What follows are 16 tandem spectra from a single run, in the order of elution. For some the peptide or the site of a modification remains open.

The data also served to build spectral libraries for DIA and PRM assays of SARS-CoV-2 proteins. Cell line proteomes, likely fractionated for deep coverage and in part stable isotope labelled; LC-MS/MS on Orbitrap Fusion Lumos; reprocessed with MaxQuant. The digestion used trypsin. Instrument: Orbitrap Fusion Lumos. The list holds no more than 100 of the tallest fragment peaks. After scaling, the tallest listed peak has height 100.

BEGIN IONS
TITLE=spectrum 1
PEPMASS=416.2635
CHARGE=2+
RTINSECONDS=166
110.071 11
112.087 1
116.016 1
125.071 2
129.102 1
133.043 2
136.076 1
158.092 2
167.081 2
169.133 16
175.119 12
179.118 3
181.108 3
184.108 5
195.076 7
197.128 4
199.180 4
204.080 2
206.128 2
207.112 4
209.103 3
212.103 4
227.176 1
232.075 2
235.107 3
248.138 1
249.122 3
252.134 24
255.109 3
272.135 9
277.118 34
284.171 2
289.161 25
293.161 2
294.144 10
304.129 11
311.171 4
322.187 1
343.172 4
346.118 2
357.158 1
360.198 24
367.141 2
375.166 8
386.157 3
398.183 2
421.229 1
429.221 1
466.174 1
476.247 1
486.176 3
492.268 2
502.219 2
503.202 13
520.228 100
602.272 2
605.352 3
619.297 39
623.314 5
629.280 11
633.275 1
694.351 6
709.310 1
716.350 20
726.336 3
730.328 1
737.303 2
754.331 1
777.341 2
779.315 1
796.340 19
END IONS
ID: LLLAHHK
How sure: medium
Competing matches: LLIAHHK, very low
Matched peaks, taking the likeliest candidate:
mz,ion
284.171,y2 +HK
421.229,y3 +H
492.268,y4 +A
605.352,y5 +L
227.176,b2 +LL
129.102,y1-H2O
199.180,a2
110.071,immonium H
Probable co-eluting peptide: NPVC[Carbamidomethyl]ANR (2+), giving y1 175.119, b2 212.103, y2 289.161, b3 311.171, y3 360.198, y4 520.228, y5 619.297, y6 716.350

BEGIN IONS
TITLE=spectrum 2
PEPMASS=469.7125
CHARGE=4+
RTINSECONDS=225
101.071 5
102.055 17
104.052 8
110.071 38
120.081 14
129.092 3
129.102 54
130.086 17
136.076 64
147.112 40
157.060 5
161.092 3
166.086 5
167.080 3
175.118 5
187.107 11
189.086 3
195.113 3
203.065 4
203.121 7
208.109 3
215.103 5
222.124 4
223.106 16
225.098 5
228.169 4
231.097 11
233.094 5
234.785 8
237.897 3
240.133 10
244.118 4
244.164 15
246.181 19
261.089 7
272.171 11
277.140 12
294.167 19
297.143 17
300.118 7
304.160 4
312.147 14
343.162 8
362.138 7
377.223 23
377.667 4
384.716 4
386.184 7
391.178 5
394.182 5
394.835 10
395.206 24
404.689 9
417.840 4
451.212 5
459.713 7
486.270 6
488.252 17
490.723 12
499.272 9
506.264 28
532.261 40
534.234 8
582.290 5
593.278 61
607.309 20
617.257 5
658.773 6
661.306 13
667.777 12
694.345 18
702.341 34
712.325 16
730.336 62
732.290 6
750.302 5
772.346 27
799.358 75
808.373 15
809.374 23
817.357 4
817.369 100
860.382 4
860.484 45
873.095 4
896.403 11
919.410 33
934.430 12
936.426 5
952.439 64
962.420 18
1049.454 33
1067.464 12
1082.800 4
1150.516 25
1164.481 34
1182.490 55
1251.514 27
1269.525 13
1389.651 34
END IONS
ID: HRPSDHSYSDSTEMVK
How sure: high
Competing matches: none close
Chemical formula: C77H118N24O29S; Share of listed intensity explained: 65%; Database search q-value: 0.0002
Matched peaks:
mz,ion
147.112,y1 +K
246.181,y2 +V
377.223,y3 +M
506.264,y4 +E
607.309,y5 +T
304.160,y5++
694.345,y6 +S
809.374,y7 +D
896.403,y8 +S
294.167,b2 +HR
593.278,b5 +PSD
297.143,b5++
730.336,b6 +H
244.118,b6+++
817.369,b7 +S
490.723,b8++ +Y
1067.464,b9 +S
534.234,b9++
1182.490,b10 +D
394.835,b10+++
1269.525,b11 +S
750.302,b13++ +TE
129.102,y1-H2O
130.086,y1-NH3
228.169,y2-H2O
488.252,y4-H2O
277.140,b2-NH3
187.107,b3-H2O++
712.325,b6-H2O
799.358,b7-H2O
962.420,b8-H2O
1049.454,b9-H2O
1164.481,b10-H2O
1251.514,b11-H2O
702.341,a6
161.092,internal-ST-CO
189.086,internal-ST
203.065,internal-SD
225.098,internal-HS
231.097,internal-TE
233.094,internal-EM-CO
261.089,internal-EM
300.118,internal-PSD
362.138,internal-TEM
102.055,immonium E
104.052,immonium M
110.071,immonium H
136.076,immonium Y

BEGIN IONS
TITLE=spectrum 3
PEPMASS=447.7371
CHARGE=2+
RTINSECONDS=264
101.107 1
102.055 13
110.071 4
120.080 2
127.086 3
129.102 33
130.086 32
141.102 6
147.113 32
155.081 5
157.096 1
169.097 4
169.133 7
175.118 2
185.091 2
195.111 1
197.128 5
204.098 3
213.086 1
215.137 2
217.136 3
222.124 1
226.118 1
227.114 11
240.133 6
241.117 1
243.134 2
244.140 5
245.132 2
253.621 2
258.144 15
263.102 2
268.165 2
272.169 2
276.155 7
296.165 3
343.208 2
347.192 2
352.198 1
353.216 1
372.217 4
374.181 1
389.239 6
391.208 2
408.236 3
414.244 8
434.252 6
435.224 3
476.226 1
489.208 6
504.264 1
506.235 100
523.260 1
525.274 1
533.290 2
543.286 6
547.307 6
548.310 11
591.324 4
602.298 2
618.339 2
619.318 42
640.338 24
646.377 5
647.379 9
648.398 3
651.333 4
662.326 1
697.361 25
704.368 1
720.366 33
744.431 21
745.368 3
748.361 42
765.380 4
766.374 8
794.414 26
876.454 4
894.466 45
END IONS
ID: SRFDLEK
How sure: high
Competing matches: none close
Chemical formula: C39H63N11O13; Share of listed intensity explained: 63%; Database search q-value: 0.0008
Matched peaks:
mz,ion
147.113,y1 +K
276.155,y2 +E
389.239,y3 +L
504.264,y4 +D
651.333,y5 +F
244.140,b2 +SR
391.208,b3 +F
506.235,b4 +D
253.621,b4++
619.318,b5 +L
748.361,b6 +E
129.102,y1-H2O
130.086,y1-NH3
258.144,y2-H2O
227.114,b2-NH3
374.181,b3-NH3
489.208,b4-NH3
591.324,a5
720.366,a6
894.466,p
215.137,internal-LE-CO
243.134,internal-LE
263.102,internal-FD
101.107,immonium K
102.055,immonium E
120.080,immonium F

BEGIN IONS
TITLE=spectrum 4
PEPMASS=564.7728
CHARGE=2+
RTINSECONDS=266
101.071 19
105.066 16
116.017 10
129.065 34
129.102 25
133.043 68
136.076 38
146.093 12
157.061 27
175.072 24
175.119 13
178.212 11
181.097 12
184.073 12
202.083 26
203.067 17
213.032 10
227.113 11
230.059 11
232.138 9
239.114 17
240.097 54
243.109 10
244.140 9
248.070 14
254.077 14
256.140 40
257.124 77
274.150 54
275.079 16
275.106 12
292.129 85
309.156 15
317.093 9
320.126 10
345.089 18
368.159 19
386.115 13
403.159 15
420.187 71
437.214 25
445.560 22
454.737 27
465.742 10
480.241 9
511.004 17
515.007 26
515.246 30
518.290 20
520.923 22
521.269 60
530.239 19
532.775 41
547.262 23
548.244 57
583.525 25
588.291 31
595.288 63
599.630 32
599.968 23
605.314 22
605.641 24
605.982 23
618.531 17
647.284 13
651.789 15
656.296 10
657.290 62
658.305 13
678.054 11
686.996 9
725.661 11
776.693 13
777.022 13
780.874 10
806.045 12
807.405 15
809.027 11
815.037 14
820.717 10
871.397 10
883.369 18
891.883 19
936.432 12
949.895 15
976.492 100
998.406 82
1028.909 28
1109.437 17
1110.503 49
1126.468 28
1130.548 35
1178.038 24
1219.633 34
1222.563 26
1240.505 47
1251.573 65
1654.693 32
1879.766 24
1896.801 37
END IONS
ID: none found

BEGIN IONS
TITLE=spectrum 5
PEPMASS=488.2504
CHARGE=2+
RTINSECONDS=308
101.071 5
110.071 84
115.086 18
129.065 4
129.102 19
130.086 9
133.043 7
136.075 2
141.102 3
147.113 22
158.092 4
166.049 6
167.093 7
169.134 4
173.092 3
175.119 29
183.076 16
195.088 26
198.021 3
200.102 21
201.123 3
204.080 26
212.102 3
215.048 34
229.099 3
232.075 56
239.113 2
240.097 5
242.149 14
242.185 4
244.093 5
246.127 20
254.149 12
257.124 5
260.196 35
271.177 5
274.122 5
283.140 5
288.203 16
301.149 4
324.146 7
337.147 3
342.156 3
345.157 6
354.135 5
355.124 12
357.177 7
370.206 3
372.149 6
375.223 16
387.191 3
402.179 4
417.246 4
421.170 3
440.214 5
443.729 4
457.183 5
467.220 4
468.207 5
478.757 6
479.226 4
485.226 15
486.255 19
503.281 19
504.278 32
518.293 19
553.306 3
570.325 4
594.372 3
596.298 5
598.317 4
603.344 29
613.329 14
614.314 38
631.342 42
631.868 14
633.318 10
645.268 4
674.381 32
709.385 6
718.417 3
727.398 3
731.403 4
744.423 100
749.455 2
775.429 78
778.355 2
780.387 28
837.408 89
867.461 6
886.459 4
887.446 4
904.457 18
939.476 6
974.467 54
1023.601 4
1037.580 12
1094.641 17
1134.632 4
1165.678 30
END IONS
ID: AC[Carbamidomethyl]LQQDLK
How sure: high
Competing matches: none close
Chemical formula: C40H70N12O14S; Share of listed intensity explained: 33%; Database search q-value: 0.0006
Matched peaks:
mz,ion
147.113,y1 +K
260.196,y2 +L
375.223,y3 +D
503.281,y4 +Q
631.342,y5 +Q
744.423,y6 +L
904.457,y7 +C[Carbamidomethyl]
232.075,b2 +AC[Carbamidomethyl]
345.157,b3 +L
129.102,y1-H2O
130.086,y1-NH3
242.185,y2-H2O
486.255,y4-NH3
613.329,y5-H2O
614.314,y5-NH3
727.398,y6-NH3
443.729,y7-H2O++
204.080,a2
357.177,internal-QDL
370.206,internal-LQQ
372.149,internal-QQD
402.179,internal-C[Carbamidomethyl]LQ
101.071,immonium Q
133.043,immonium C(cam)
Probable co-eluting peptide: HGFDTLER (2+), giving y1 175.119, b2 195.088, b3 342.156, y3 417.246, b4 457.183, y4 518.293, y5 633.318, y6 780.387, y7 837.408

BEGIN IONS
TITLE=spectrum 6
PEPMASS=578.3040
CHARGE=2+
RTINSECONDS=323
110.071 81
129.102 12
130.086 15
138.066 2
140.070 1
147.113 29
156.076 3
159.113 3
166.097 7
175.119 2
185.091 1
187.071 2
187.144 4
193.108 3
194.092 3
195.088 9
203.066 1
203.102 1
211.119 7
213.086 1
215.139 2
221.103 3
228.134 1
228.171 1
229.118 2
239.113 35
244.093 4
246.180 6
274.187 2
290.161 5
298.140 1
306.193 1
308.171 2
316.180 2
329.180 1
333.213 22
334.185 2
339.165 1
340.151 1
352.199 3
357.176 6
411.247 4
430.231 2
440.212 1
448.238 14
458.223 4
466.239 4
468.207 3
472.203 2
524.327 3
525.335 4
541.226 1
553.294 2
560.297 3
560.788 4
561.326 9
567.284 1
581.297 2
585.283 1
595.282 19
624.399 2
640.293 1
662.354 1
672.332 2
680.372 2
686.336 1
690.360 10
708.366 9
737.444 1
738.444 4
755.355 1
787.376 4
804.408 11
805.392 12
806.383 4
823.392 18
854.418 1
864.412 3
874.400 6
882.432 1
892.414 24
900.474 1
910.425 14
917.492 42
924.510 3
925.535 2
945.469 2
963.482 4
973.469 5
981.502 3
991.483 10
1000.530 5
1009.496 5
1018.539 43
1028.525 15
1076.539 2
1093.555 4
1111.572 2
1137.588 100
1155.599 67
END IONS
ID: HTDDGAVTLVK
How sure: low
Competing matches: none close
Matched peaks:
mz,ion
147.113,y1 +K
246.180,y2 +V
917.492,y9
1018.539,y10 +T
239.113,b2 +HT
910.425,b9
1009.496,b10 +V
129.102,y1-H2O
130.086,y1-NH3
228.171,y2-H2O
900.474,y9-NH3
1000.530,y10-H2O
221.103,b2-H2O
892.414,b9-H2O
991.483,b10-H2O
211.119,a2
882.432,a9
981.502,a10
1155.599,p
228.134,internal-GAV
244.093,internal-DGA
329.180,internal-GAVT
110.071,immonium H

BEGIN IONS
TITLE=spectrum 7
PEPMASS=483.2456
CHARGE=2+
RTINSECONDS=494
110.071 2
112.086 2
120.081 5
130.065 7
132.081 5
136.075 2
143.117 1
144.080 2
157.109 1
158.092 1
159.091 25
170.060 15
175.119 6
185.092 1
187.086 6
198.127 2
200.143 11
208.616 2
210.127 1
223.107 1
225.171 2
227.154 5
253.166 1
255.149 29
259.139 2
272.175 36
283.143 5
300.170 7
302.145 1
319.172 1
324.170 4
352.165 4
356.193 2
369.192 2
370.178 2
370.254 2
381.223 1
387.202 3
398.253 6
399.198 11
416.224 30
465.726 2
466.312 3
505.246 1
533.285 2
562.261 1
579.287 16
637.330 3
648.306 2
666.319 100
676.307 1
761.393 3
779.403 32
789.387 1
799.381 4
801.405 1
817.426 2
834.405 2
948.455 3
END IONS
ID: WLSYPSGR
How sure: high
Competing matches: none close
Chemical formula: C45H64N12O12; Share of listed intensity explained: 66%; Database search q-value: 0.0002
Matched peaks:
mz,ion
175.119,y1 +R
319.172,y3 +SG
416.224,y4 +P
208.616,y4++
579.287,y5 +Y
666.319,y6 +S
779.403,y7 +L
300.170,b2 +WL
387.202,b3 +S
157.109,y1-H2O
158.092,y1-NH3
302.145,y3-NH3
399.198,y4-NH3
562.261,y5-NH3
648.306,y6-H2O
761.393,y7-H2O
369.192,b3-H2O
272.175,a2
185.092,internal-PS
112.086,immonium R-NH3
136.075,immonium Y
159.091,immonium W

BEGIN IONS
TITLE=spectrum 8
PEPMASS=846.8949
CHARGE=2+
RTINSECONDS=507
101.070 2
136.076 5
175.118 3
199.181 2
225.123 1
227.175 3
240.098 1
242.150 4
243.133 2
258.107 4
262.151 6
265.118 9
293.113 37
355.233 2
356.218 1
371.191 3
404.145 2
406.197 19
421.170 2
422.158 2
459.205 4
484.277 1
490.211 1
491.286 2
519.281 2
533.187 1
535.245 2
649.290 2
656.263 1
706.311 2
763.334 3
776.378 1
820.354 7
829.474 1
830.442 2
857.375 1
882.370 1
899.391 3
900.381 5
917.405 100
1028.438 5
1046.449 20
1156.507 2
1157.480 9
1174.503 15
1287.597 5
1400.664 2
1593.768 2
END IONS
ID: YELLQEPGGGGSGGESR
How sure: high
Competing matches: none close
Chemical formula: C70H109N21O28; Share of listed intensity explained: 93%; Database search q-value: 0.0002
Matched peaks:
mz,ion
175.118,y1 +R
262.151,y2 +S
649.290,y7
706.311,y8 +G
763.334,y9 +G
820.354,y10 +G
917.405,y11 +P
459.205,y11++
1046.449,y12 +E
1174.503,y13 +Q
1287.597,y14 +L
1400.664,y15 +L
293.113,b2 +YE
406.197,b3 +L
519.281,b4 +L
776.378,b6 +QE
899.391,y11-H2O
900.381,y11-NH3
1028.438,y12-H2O
1157.480,y13-NH3
265.118,a2
491.286,a4
199.181,internal-LL-CO
225.123,internal-EL-H2O
227.175,internal-LL
240.098,internal-QE-H2O
242.150,internal-LQ
243.133,internal-EL
258.107,internal-QE
355.233,internal-LLQ
356.218,internal-ELL
371.191,internal-LQE
484.277,internal-ELLQ
101.070,immonium Q
136.076,immonium Y

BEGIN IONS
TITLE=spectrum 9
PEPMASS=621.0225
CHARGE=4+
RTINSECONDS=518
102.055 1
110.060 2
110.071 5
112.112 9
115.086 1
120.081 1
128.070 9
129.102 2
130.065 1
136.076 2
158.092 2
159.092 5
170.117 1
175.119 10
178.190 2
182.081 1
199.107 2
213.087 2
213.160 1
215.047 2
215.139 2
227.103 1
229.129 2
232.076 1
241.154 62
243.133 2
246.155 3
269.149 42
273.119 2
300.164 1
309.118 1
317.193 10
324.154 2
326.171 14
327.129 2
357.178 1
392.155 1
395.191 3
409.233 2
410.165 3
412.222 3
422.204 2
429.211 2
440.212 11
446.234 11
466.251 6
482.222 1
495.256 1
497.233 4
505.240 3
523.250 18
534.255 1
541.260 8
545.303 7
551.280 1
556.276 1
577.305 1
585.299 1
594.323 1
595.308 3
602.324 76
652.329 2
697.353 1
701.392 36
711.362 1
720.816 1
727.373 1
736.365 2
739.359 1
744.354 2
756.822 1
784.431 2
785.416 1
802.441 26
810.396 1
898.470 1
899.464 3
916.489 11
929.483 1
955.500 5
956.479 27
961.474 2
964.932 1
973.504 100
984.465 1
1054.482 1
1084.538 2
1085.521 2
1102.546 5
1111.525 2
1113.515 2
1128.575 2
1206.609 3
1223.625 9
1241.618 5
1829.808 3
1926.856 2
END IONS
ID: AC[Carbamidomethyl]PPEPPPEHWEEDASWGPHR
How sure: fairly high
Competing matches: none close
Chemical formula: C110H149N31O34S; Share of listed intensity explained: 6%; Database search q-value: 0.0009
Matched peaks:
mz,ion
175.119,y1 +R
409.233,y3 +PH
466.251,y4 +G
652.329,y5 +W
739.359,y6 +S
810.396,y7 +A
1054.482,y9 +ED
1829.808,y15
1926.856,y16 +P
232.076,b2 +AC[Carbamidomethyl]
158.092,y1-NH3
102.055,immonium E
110.071,immonium H
159.092,immonium W

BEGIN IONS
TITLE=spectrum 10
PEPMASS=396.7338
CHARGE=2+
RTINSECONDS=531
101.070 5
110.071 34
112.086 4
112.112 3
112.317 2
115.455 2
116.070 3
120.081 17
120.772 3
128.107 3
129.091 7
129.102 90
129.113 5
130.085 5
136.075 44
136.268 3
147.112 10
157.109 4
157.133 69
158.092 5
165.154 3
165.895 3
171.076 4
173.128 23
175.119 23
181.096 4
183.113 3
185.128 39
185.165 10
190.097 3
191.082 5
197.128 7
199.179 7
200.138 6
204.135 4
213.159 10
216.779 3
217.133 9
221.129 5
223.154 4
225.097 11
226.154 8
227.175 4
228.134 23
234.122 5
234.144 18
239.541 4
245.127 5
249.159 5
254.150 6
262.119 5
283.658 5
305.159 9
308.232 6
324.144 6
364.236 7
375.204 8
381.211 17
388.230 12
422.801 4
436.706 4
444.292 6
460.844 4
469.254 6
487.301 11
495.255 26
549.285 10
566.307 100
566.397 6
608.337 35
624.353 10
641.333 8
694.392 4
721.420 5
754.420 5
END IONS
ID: ALLNFSK
How sure: high
Competing matches: none close
Chemical formula: C37H61N9O10; Share of listed intensity explained: 38%; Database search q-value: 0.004
Matched peaks:
mz,ion
147.112,y1 +K
234.144,y2 +S
381.211,y3 +F
495.255,y4 +N
608.337,y5 +L
721.420,y6 +L
185.128,b2 +AL
129.102,y1-H2O
130.085,y1-NH3
157.133,a2
375.204,internal-LNF
120.081,immonium F

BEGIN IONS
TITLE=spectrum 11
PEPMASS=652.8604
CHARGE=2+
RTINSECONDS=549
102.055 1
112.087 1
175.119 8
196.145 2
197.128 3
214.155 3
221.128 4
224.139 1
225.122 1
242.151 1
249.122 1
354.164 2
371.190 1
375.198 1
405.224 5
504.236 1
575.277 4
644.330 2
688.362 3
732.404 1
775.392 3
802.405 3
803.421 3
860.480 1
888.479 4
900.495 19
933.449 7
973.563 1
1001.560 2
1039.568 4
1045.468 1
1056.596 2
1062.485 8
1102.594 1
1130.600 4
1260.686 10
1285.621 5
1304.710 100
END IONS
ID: TFRPAAMLIER
How sure: high
Competing matches: none close
Chemical formula: C58H97N17O15S; Share of listed intensity explained: 72%; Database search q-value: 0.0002
Matched peaks:
mz,ion
175.119,y1 +R
732.404,y6
900.495,y8 +PA
1056.596,y9 +R
249.122,b2 +TF
405.224,b3 +R
775.392,b7
888.479,b8 +L
1001.560,b9 +I
1130.600,b10 +E
1039.568,y9-NH3
221.128,a2
860.480,a8
973.563,a9
1304.710,p
102.055,immonium E
112.087,immonium R-NH3
Probable co-eluting peptide: QLEMNLAEAER (2+), giving b2 242.151, b3 371.190, y3 375.198, y4 504.236, y5 575.277, y6 688.362, y7 802.405, y8 933.449, y9 1062.485

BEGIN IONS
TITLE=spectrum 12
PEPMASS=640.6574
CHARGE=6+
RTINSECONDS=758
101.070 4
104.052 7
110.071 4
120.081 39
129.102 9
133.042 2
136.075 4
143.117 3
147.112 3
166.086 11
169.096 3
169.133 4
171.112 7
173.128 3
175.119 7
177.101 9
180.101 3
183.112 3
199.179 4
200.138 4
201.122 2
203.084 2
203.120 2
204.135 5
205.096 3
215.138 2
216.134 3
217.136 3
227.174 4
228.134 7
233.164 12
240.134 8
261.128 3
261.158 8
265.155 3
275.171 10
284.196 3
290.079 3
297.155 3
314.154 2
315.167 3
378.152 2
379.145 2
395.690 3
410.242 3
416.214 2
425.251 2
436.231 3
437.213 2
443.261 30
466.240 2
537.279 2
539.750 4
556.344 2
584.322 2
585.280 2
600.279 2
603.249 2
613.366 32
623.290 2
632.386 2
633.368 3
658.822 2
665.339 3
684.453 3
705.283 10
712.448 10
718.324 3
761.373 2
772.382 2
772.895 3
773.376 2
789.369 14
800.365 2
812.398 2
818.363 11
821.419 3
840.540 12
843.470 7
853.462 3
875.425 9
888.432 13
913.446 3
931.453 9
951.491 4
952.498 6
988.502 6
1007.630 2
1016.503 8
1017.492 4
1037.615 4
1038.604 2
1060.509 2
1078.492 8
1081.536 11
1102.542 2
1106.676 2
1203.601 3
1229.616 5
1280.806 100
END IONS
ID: none found

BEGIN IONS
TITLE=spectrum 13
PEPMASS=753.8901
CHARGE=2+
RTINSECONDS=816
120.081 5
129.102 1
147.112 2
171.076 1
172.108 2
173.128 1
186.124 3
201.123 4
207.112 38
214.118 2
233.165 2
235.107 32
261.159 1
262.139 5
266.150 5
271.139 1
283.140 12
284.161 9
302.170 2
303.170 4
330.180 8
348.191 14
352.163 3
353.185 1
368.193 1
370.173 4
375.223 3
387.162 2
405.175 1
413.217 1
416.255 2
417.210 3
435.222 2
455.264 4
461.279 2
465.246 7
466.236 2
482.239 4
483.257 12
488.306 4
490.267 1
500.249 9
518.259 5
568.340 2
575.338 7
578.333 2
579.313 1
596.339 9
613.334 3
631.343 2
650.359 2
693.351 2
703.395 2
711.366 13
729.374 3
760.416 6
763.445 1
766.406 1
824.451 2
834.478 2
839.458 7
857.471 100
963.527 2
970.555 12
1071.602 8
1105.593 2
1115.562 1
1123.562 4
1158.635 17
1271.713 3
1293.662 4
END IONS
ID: NVGLC[Carbamidomethyl]EAIVQFTR
How sure: fairly high
Competing matches: none close
Chemical formula: C65H107N19O20S; Share of listed intensity explained: 6%; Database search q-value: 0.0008
Matched peaks:
mz,ion
650.359,y5
763.445,y6 +I
834.478,y7 +A
963.527,y8 +E
1123.562,y9 +C[Carbamidomethyl]
1293.662,y11 +GL
214.118,b2 +NV
271.139,b3 +G
186.124,a2
120.081,immonium F
Probable co-eluting peptide: SFLSTLPGQSLIDK (2+), giving y1 147.112, b2 235.107, y2 262.139, b3 348.191, y3 375.223, b4 435.222, y4 488.306, y5 575.338, y6 703.395, y7 760.416, y8 857.471, y9 970.555, y10 1071.602, y11 1158.635, y12 1271.713

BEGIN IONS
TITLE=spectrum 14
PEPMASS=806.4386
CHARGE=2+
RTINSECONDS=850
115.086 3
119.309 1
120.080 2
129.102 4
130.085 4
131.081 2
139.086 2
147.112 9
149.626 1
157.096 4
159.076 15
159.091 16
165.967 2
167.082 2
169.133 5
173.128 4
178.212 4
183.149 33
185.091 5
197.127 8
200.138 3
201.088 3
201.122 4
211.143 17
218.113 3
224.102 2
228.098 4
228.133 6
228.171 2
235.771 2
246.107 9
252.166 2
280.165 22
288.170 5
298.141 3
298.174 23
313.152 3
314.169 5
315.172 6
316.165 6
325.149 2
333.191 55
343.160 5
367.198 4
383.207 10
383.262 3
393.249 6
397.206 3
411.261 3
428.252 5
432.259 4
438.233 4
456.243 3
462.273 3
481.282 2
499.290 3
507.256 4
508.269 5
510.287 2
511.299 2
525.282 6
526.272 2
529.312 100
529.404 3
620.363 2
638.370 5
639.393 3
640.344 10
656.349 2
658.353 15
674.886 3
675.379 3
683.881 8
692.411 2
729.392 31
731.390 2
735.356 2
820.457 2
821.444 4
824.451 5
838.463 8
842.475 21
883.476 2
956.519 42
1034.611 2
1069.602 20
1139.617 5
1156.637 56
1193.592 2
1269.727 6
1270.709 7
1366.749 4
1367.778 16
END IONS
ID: TGSPLSLNLAEPVWK
How sure: high
Competing matches: none close
Chemical formula: C74H118N18O22; Share of listed intensity explained: 81%; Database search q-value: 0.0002
Matched peaks:
mz,ion
147.112,y1 +K
333.191,y2 +W
432.259,y3 +V
529.312,y4 +P
658.353,y5 +E
729.392,y6 +A
842.475,y7 +L
956.519,y8 +N
1069.602,y9 +L
1156.637,y10 +S
1269.727,y11 +L
683.881,y12++ +P
159.076,b2 +TG
246.107,b3 +S
343.160,b4 +P
456.243,b5 +L
883.476,b9
129.102,y1-H2O
130.085,y1-NH3
316.165,y2-NH3
511.299,y4-H2O
640.344,y5-H2O
1139.617,y10-NH3
674.886,y12-H2O++
675.379,y12-NH3++
228.098,b3-H2O
325.149,b4-H2O
438.233,b5-H2O
131.081,a2
218.113,a3
428.252,a5
157.096,internal-SP-CO
167.082,internal-SP-H2O
169.133,internal-PV-CO
173.128,internal-LS-CO
183.149,internal-PL-CO
185.091,internal-SP
197.127,internal-PV
200.138,internal-LN-CO
201.088,internal-AE
201.122,internal-LS
211.143,internal-PL
228.133,internal-LN
280.165,internal-SPL-H2O
298.141,internal-AEP
298.174,internal-SPL
314.169,internal-LAE
383.207,internal-PVW
397.206,internal-AEPV
411.261,internal-PLSL
159.091,immonium W

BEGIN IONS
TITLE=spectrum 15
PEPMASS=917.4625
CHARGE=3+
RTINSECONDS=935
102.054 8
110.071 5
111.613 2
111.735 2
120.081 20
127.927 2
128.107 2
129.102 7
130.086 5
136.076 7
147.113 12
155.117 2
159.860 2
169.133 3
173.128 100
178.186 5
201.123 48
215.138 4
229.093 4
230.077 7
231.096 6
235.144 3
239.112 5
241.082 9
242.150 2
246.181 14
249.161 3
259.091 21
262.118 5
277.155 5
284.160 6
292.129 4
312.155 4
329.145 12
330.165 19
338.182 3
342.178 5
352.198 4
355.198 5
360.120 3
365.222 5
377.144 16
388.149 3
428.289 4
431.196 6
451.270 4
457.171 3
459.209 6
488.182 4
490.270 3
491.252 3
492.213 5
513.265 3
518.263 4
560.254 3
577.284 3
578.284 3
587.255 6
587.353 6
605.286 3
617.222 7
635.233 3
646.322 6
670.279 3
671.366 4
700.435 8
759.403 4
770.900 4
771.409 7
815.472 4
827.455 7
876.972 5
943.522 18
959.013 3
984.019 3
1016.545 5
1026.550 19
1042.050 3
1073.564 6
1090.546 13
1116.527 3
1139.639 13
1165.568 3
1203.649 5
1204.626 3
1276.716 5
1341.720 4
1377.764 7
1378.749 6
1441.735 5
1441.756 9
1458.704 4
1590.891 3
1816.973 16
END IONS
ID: SLEEFNDVYLVTHLM[Oxidation]GADLNNIVK
How sure: high
Competing matches: none close
Chemical formula: C122H192N30O40S; Share of listed intensity explained: 68%; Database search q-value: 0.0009
Matched peaks:
mz,ion
147.113,y1 +K
246.181,y2 +V
587.353,y5 +NNI
700.435,y6 +L
815.472,y7 +D
943.522,y9 +GA
1090.546,y10 +M[Oxidation]
1203.649,y11 +L
1441.756,y13 +TH
770.900,y14++ +V
827.455,y15++ +L
1816.973,y16 +Y
201.123,b2 +SL
330.165,b3 +E
459.209,b4 +E
129.102,y1-H2O
130.086,y1-NH3
1139.639,y11-CH4SO
312.155,b3-H2O
173.128,a2
229.093,internal-NN
230.077,internal-ND
231.096,internal-EE-CO
239.112,internal-TH
241.082,internal-EE-H2O
249.161,internal-YL-CO
259.091,internal-EE
262.118,internal-FN
277.155,internal-YL
329.145,internal-NDV
338.182,internal-VTH
342.178,internal-LNN
352.198,internal-THL
377.144,internal-FND
491.252,internal-DVYL
492.213,internal-NDVY
102.054,immonium E
110.071,immonium H
120.081,immonium F
136.076,immonium Y
771.409,y14++ isotope

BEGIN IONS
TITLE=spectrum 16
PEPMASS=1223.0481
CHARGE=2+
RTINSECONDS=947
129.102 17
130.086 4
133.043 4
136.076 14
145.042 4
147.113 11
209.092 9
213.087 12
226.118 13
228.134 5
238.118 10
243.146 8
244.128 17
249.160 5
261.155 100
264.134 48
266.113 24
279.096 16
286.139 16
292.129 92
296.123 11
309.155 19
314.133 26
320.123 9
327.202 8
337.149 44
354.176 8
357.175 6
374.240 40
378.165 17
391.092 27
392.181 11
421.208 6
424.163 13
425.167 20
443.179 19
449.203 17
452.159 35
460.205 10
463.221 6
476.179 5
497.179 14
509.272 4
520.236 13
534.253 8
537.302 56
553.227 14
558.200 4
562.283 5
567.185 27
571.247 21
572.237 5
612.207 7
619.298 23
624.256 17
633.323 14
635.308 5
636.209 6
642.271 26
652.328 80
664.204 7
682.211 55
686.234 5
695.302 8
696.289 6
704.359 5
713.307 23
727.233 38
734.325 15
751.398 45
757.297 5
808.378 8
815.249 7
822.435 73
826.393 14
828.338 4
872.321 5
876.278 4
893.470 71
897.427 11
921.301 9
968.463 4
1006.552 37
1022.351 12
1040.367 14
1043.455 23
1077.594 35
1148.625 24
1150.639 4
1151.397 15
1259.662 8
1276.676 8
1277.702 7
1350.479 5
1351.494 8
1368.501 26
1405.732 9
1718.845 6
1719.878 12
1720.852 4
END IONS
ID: none found